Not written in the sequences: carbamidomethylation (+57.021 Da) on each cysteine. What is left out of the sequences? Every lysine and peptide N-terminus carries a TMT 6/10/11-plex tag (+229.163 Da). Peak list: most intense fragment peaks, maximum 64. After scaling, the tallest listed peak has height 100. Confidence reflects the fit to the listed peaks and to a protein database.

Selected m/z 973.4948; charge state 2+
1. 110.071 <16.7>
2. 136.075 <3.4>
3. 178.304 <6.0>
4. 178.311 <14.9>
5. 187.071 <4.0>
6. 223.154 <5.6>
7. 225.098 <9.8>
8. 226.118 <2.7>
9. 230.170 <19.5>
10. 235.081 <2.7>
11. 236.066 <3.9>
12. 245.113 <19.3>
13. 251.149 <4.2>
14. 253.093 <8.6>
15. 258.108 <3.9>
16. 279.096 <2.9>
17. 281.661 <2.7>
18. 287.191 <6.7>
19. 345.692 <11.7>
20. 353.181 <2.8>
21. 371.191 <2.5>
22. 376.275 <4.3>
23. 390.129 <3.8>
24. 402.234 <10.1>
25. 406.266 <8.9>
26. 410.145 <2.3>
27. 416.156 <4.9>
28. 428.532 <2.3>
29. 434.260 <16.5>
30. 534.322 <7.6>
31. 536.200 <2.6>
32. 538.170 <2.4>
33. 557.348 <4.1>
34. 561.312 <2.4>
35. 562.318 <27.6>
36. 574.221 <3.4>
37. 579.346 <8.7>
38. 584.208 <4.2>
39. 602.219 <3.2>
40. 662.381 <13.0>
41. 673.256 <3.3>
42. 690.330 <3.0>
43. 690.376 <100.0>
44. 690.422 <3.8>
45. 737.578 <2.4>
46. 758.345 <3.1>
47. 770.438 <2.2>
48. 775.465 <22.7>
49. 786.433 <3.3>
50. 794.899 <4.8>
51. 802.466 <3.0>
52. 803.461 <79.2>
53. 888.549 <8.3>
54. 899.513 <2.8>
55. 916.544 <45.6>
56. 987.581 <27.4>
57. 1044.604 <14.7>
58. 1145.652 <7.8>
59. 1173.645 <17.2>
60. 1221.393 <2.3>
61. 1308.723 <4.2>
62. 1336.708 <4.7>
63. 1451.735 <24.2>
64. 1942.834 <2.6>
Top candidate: GFQQILAGEYDHLPE - 99%
Modified residues: only the fixed ones
Chemical formula: C86[13C]4H133N20[15N]O27
Theoretical neutral mass: 1944.9784 Da
Intensity explained: 81%
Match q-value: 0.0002
Specificity: one end was not made by the enzyme
Labelled peaks:
y2 245.113
b1 287.191
b2 434.260
b3 562.318
b4 690.376
b5 803.461
b6 916.544
b7 987.581
b8 1044.604
b9 1173.645
b10 1336.708
b11 1451.735
b12++ 794.899
b5-NH3 786.433
b6-NH3 899.513
a2 406.266
a3 534.322
a4 662.381
a5 775.465
a6 888.549
a9 1145.652
internal-GE 187.071
internal-HL-CO 223.154
internal-DH-CO 225.098
internal-HL 251.149
internal-DH 253.093
internal-AGE 258.108
internal-YD 279.096
internal-LAGE 371.191
internal-YDH 416.156
imm(H) 110.071
imm(Y) 136.075
cleaved tag 230.170

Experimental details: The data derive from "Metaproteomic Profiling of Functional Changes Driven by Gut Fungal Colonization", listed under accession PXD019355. Sampled organism(s): Mus musculus. Gnotobiotic mice were colonized with a bacterial consortium, a fungal consortium, both, or kept germ-free to study how gut fungi change the host proteome. Jejunal tissue was analysed with TMT 6-plex labelling, with several samples mixed in each run. Jejunal tissue lysed by bead-beating, trypsin digested, TMT 6-plex labelled, C18 nanoLC 120 min gradient, Orbitrap Fusion Lumos with MS2 and MS3 (SPS) acquisition. Experimental condition: material: jejunal tissue. The protease used was trypsin. Mass spectrometer Orbitrap Fusion Lumos, fragmentation HCD.